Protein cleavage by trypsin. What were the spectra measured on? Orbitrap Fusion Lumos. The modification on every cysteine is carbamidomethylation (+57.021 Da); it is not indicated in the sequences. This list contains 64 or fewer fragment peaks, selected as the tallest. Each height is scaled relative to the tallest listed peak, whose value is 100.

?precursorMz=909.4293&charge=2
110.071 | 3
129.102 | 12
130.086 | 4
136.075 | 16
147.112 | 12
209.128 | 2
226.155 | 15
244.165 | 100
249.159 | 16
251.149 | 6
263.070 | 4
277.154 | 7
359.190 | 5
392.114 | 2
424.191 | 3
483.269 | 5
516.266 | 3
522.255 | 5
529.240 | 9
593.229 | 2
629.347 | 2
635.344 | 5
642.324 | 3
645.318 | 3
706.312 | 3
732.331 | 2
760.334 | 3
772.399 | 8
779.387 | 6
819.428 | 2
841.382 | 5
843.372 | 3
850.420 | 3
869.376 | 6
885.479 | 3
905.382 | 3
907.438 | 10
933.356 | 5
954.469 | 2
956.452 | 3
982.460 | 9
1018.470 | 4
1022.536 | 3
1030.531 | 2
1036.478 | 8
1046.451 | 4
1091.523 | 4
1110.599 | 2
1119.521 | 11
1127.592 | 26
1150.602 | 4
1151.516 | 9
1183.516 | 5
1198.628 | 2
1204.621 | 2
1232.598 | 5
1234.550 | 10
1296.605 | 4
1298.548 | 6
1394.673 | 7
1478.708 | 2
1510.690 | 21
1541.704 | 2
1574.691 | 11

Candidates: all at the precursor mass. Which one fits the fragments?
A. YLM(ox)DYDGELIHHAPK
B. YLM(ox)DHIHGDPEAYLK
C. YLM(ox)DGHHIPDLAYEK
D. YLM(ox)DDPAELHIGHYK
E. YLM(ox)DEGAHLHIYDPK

Option E. Matched b and y ions stand at 7 for A, 5 for B, 5 for C, 5 for D and 17 for E.

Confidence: 99%
Peak assignments: 244.165 (y2), 1510.690 (b13-64), 249.159 (a2), 136.075 (Imm-Y), 226.155 (y2-18), 147.112 (y1), 129.102 (y1-18), 1574.691 (b13), 1119.521 (b10-64), 529.240 (internal HIYD), 982.460 (b9-64), 772.399 (y6), 277.154 (b2), 1394.673 (y12), 869.376 (b8-64), 251.149 (internal HL), 1183.516 (b10), 522.255 (y4), 359.190 (y3), 1232.598 (b11-64), 635.344 (y5), 1018.470 (a9), 1150.602 (y10), 1296.605 (b11), 263.070 (internal M(ox)D), 1046.451 (b9), 130.086 (y1-17), 1022.536 (y8), 110.071 (Imm-H), 885.479 (y7), 424.191 (b3), 1541.704 (y13), 392.114 (internal M(ox)DE)